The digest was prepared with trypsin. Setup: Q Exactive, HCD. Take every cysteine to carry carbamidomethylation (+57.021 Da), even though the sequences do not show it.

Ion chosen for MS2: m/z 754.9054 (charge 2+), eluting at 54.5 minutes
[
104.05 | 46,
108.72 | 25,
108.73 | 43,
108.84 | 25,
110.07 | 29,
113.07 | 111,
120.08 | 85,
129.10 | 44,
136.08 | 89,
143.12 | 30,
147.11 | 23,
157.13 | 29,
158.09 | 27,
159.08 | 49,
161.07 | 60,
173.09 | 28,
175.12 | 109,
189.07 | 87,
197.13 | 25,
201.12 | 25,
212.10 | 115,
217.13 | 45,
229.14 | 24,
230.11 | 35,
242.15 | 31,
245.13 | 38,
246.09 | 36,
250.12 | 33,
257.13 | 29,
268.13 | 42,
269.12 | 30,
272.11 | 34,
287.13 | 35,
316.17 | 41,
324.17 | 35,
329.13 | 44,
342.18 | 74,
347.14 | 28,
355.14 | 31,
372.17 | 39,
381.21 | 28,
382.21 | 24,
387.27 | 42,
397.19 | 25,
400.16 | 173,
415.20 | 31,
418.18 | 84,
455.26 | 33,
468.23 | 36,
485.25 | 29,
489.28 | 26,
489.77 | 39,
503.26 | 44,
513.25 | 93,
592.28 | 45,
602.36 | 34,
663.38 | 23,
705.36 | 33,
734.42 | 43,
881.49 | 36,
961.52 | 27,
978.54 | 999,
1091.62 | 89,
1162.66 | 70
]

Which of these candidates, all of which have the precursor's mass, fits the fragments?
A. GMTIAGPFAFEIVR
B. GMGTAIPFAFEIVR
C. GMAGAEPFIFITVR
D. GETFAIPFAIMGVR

The answer is B, GMGTAIPFAFEIVR.

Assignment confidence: very strong
Ions assigned: 104.05 -> Imm-M, 120.08 -> Imm-F, 158.09 -> y1-NH3, 159.08 -> internal-GT, 161.07 -> a2, 173.09 -> internal-TA, 175.12 -> y1, 189.07 -> b2, 212.10 -> internal-GTA-H2O, 217.13 -> internal-PF-CO, 230.11 -> internal-GTA, 245.13 -> internal-PF, 246.09 -> b3, 316.17 -> internal-PFA, 329.13 -> b4-H2O, 347.14 -> b4, 387.27 -> y3, 400.16 -> b5-H2O, 418.18 -> b5, 489.77 -> y8(2+), 513.25 -> b6-H2O, 592.28 -> internal-PFAFE, 663.38 -> y5, 705.36 -> internal-PFAFEI, 734.42 -> y6, 881.49 -> y7, 961.52 -> y8-NH3, 978.54 -> y8, 1091.62 -> y9, 1162.66 -> y10